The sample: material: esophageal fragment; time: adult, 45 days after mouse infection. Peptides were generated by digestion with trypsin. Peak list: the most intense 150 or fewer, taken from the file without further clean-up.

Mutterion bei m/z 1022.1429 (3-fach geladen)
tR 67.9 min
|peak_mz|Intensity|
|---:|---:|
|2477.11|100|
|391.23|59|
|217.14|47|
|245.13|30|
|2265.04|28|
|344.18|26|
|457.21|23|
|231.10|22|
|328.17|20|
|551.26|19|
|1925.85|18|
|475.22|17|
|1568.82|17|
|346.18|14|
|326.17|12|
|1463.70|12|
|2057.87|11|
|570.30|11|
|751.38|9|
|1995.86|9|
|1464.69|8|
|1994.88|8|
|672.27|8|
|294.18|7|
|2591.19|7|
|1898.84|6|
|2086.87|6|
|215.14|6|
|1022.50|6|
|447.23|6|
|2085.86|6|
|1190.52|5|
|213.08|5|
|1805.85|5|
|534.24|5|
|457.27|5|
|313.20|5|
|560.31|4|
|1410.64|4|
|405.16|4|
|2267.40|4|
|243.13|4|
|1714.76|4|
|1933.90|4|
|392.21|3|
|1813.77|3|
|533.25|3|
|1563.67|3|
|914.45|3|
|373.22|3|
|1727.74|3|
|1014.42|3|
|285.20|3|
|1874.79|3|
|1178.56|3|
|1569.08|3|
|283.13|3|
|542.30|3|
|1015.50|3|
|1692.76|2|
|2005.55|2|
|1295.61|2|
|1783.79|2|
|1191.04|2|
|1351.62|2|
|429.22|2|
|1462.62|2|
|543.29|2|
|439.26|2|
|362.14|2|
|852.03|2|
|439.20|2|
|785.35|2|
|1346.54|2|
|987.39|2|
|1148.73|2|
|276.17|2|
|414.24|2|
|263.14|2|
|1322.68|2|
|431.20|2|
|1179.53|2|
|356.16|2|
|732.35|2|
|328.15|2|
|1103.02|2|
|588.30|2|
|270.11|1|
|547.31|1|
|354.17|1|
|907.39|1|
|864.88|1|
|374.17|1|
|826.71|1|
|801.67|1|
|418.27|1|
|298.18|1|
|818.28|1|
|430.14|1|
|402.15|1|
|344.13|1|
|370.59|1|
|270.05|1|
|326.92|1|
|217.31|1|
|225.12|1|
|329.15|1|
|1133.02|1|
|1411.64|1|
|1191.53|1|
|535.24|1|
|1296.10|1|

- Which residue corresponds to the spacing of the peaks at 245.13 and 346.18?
  Observed difference: 101.05. Matching residue: threonine (T). Residue mass: 101.05.

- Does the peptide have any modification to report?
  Yes. Present: carbamidomethylation on C9 and carbamidomethylation on C22.

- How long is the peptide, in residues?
  25 amino acid residues.

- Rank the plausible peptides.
  MLTELPDGC[Carbamidomethyl]LELNDREYTYSLC[Carbamidomethyl]PFK
Estimated confidence: almost certain

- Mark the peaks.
  215.14 internal LT | 217.14 a2 | 225.12 internal EL-H2O | 231.10 internal TE | 243.13 internal EL | 245.13 b2 | 270.11 internal PDG | 276.17 y2-H2O | 294.18 y2 | 326.17 internal LPD | 328.17 b3-H2O | 344.18 internal LTE | 346.18 b3 | 373.22 y3-H2O | 391.23 y3 | 405.16 internal C[Carbamidomethyl]PF | 430.14 internal PDGC[Carbamidomethyl] | 447.23 a4 | 457.21 b4-H2O | 457.27 internal LTEL | 475.22 b4 | 533.25 y4-H2O | 534.24 y4-NH3 | 535.24 y4-NH3 isotope | 551.26 y4 | 560.31 a5 | 570.30 b5-H2O | 588.30 b5 | 672.27 internal PDGC[Carbamidomethyl]LE | 732.35 y11^2+ | 751.38 y6 | 914.45 y7 | 1015.50 y8 | 1133.02 y18^2+ | 1178.56 y9 | 1190.52 y19^2+ | 1295.61 y21^2+ | 1351.62 y22-NH3^2+ | 1410.64 y23^2+ | 1463.70 y11 | 1692.76 y13 | 1805.85 y14 | 2265.04 y18 | 2477.11 y20